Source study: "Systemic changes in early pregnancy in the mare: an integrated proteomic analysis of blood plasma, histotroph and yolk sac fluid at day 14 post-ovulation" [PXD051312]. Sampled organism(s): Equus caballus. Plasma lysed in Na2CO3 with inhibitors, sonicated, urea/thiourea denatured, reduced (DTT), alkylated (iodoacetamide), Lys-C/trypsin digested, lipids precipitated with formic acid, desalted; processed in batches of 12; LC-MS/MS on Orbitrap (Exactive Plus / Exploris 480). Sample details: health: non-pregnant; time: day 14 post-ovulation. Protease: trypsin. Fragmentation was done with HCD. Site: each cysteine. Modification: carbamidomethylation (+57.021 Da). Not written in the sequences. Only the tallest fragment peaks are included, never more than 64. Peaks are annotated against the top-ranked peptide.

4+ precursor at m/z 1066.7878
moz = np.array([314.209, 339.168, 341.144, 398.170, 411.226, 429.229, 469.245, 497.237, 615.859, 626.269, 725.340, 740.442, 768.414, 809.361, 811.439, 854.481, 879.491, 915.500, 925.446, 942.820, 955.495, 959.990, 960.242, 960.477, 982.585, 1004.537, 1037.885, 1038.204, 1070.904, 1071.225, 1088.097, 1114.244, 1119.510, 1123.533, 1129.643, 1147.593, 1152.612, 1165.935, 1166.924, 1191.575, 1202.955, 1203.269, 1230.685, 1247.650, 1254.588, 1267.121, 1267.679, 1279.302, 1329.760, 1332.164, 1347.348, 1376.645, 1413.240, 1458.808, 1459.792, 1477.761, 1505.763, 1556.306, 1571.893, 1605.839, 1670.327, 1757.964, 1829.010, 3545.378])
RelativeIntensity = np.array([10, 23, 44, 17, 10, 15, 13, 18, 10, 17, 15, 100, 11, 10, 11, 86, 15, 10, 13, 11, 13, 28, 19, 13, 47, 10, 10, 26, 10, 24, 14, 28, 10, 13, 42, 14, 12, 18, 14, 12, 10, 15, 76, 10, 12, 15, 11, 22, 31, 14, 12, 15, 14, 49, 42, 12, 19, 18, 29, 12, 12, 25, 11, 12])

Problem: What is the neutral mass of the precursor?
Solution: 4263.122 Da, where the mass equals 4 times (m/z − 1.00728).

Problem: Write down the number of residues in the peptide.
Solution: It contains 37 residues.

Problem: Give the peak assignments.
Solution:
740.44: y(6)
854.48: y(7)
982.59: y(8)
1129.64: y(9)
1230.69: y(10)
615.86: y(10)(2+)
1329.76: y(11)
1458.81: y(12)
1571.89: y(13)
1757.96: y(14)
879.49: y(14)(2+)
1829.01: y(15)
1088.10: y(18)(2+)
768.41: y(19)(3+)
811.44: y(20)(3+)
1413.24: y(23)(2+)
1505.76: y(25)(2+)
1556.31: y(26)(2+)
1037.89: y(26)(3+)
1605.84: y(27)(2+)
1070.90: y(27)(3+)
1670.33: y(28)(2+)
1165.94: y(30)(3+)
1279.30: y(33)(3+)
314.21: b(3)
429.23: b(4)
925.45: b(9)
411.23: b(4)-H2O
809.36: b(8)-NH3
341.14: internal-PDQ
398.17: internal-PDQG
497.24: internal-PDQGV

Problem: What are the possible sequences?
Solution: LLSDPDQGVEVTGQYETEKAQFAWIEVTFKNPQLQVR (90%)